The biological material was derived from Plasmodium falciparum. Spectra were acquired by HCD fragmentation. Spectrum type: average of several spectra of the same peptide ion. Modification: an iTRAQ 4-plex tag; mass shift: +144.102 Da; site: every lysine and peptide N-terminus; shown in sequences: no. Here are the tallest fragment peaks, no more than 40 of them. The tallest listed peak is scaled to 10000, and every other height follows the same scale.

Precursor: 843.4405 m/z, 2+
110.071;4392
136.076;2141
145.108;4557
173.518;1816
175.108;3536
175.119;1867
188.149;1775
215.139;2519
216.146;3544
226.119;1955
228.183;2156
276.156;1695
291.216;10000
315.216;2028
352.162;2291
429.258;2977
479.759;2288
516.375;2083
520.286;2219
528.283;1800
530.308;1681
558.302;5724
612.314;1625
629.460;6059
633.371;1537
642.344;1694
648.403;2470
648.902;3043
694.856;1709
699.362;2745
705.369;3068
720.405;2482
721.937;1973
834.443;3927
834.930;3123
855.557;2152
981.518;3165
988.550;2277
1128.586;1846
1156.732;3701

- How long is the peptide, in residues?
  Length: 12 residues.

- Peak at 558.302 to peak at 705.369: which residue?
  The residue matching the gap of 147.067 is phenylalanine (F), residue mass 147.068.

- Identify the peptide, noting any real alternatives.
  AVNEFFNSLNDK, very high, 99%

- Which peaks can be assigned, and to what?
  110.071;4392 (none)
136.076;2141 (none)
145.108;4557 (cleaved tag)
173.518;1816 (none)
175.108;3536 (none)
175.119;1867 (none)
188.149;1775 (a_1)
215.139;2519 (none)
216.146;3544 (b_1)
226.119;1955 (none)
228.183;2156 (none)
276.156;1695 (none)
291.216;10000 (y_1)
315.216;2028 (b_2)
352.162;2291 (none)
429.258;2977 (b_3)
479.759;2288 (none)
516.375;2083 (none)
520.286;2219 (y_3)
528.283;1800 (none)
530.308;1681 (a_4)
558.302;5724 (b_4)
612.314;1625 (none)
629.460;6059 (none)
633.371;1537 (y_4)
642.344;1694 (none)
648.403;2470 (none)
648.902;3043 (none)
694.856;1709 (none)
699.362;2745 (none)
705.369;3068 (b_5)
720.405;2482 (y_5)
721.937;1973 (none)
834.443;3927 (y_6)
834.930;3123 (parent-NH3^2)
855.557;2152 (none)
981.518;3165 (y_7)
988.550;2277 (none)
1128.586;1846 (y_8)
1156.732;3701 (none)

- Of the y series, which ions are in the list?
  y1, y3, y4, y5, y6, y7 and y8.

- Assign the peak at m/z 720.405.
  m/z 720.405 corresponds to y_5, i.e. the last 5 residues (SLNDK), charge 1+.

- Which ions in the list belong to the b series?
  b1, b2, b3, b4 and b5.